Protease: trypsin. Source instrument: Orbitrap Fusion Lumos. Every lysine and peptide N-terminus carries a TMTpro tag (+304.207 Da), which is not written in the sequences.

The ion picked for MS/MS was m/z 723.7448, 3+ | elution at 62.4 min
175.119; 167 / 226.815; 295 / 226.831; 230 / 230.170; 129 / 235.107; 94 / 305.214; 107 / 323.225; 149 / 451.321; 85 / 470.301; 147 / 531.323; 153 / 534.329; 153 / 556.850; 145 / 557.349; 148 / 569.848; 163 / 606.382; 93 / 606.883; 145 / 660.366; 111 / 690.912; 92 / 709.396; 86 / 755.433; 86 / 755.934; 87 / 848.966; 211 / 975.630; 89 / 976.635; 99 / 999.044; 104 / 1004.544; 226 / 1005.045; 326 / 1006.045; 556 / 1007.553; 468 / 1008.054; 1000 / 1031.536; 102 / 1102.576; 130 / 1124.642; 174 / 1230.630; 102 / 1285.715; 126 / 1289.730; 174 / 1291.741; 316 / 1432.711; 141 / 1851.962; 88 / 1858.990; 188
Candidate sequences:
* KAMQALEEEGVVTR (confidence 99%)
Modified residues: only the fixed ones | Calculated monoisotopic mass: 2168.2120 Da | Precursor mass error: +0.2 ppm | Explained intensity: 23% | Observed mass: 2168.213 Da | Stretches of unproven order: A2-M3, L6-E7, G10-T13
Fragment ions:
175.119  y1+
305.214  whole tag
470.301  b3++
531.323  y5+
534.329  b4++
569.848  b5++
660.366  y6+
690.912  b7++
755.433  b8++
755.934  b8++ isotope
1031.536  y9+
1102.576  y10+
1230.630  y11+
1432.711  y13+